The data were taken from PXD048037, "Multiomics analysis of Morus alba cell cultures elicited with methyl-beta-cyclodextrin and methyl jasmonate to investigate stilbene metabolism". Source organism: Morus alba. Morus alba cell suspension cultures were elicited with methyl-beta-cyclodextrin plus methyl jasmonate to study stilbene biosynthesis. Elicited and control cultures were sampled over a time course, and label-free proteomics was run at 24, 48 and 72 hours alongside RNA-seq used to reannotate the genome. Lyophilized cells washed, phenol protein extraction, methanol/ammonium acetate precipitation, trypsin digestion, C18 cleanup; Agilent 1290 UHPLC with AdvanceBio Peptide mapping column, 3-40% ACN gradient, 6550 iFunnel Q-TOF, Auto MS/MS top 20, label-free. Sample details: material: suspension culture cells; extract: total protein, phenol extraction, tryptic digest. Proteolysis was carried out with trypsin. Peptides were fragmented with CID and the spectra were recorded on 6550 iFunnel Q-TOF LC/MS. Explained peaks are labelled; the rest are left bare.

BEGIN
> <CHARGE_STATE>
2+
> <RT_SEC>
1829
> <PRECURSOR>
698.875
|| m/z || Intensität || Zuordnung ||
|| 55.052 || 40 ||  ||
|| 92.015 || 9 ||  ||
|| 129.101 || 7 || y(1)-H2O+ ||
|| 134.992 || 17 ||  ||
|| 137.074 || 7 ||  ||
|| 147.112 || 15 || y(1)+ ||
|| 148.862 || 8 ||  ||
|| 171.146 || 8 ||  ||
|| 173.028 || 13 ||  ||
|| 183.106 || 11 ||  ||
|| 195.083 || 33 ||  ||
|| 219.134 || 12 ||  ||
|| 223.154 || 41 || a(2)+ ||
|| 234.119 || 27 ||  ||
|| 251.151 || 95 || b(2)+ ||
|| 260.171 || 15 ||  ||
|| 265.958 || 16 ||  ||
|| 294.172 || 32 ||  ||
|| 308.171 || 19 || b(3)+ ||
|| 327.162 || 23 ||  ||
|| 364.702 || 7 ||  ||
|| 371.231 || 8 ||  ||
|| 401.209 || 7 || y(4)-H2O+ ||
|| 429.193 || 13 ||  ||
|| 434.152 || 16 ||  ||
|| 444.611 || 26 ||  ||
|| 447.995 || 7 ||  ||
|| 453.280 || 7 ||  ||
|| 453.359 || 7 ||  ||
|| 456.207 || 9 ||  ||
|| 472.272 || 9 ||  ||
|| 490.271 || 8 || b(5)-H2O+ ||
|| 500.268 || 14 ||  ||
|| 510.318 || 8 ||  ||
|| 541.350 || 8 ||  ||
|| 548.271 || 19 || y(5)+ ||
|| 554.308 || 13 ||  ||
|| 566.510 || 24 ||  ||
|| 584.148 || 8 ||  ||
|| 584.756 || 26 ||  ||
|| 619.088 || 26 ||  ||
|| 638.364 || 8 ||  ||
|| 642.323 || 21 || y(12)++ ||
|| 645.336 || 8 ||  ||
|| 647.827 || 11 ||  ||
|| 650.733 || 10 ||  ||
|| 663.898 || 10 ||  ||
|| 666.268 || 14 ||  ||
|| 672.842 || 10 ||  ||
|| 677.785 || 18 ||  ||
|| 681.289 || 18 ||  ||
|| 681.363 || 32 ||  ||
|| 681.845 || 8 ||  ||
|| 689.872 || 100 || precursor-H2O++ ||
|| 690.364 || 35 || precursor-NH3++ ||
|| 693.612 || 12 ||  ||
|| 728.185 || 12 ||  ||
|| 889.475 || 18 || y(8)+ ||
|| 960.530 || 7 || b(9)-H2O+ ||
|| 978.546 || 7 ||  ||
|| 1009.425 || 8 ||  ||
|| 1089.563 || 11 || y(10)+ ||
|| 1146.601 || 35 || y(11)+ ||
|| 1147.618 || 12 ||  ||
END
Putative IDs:
1) LHGTVELVESGQK [high, 99%]
Mods: none | Calculated monoisotopic mass: 1395.7358 Da | Source protein: DUF642 domain-containing protein (L484_021680, W9S6P4)